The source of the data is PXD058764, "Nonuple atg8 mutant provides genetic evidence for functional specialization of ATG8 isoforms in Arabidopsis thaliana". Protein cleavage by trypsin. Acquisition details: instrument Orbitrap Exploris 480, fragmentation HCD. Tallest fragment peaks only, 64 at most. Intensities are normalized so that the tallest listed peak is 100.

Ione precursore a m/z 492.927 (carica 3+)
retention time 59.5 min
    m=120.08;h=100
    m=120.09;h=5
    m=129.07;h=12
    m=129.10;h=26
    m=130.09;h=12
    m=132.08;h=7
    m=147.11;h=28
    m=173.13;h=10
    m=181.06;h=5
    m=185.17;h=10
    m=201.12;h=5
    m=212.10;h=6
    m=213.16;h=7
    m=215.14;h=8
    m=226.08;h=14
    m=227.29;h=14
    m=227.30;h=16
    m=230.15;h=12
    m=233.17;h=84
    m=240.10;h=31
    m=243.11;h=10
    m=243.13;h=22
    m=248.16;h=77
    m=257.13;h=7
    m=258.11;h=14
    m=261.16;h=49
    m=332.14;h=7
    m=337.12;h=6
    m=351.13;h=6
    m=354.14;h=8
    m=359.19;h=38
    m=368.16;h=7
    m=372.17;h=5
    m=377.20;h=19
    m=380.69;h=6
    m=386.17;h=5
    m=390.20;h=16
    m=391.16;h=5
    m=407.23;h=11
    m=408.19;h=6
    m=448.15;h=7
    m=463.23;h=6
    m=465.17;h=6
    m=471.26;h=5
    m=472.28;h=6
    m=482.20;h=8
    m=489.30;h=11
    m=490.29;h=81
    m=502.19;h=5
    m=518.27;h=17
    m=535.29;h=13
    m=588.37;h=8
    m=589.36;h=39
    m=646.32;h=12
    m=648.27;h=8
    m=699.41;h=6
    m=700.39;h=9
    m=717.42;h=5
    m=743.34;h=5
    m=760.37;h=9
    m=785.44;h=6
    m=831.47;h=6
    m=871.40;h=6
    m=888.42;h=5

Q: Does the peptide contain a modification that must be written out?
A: No modifications to list.

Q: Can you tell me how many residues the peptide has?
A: The peptide has 12 residues.

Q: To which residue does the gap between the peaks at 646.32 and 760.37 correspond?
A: Observed 114.05, residue mass 114.04, matched to asparagine (N).

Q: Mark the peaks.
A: y_1 = 147.11, y_2 = 248.16, y_3 = 377.20, y_4 = 490.29, y_5 = 589.36, y_6 = 717.42, y_7 = 831.47, b_2 = 261.16, b_3 = 390.20, b_4 = 518.27, b_5 = 646.32, b_6 = 760.37, b_7 = 888.42, y_1-18 = 129.10, y_1-17 = 130.09, y_2-18 = 230.15, y_3-18 = 359.19, y_4-18 = 472.28, y_6-18 = 699.41, y_6-17 = 700.39, y_7-18^2 = 407.23, y_8-18^2 = 471.26, y_9-18^2 = 535.29, b_6-17 = 743.34, b_7-17 = 871.40, a_2 = 233.17, VL-28 internal = 185.17, VL internal = 213.16, LE-28 internal = 215.14, EQ-18 internal = 240.10, QN internal = 243.11, LE internal = 243.13, QQ internal = 257.13, EQ internal = 258.11, EQQ-18 internal = 368.16, EQQ internal = 386.17, immonium F = 120.08

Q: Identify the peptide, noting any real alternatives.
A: FLEQQNQVLETK
Confidence: confident

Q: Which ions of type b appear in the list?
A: b2, b3, b4, b5, b6 and b7.

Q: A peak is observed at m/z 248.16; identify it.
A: That peak, m/z 248.16, is y_2: the last 2 residues (TK), charge 1+.

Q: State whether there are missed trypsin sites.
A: There are none.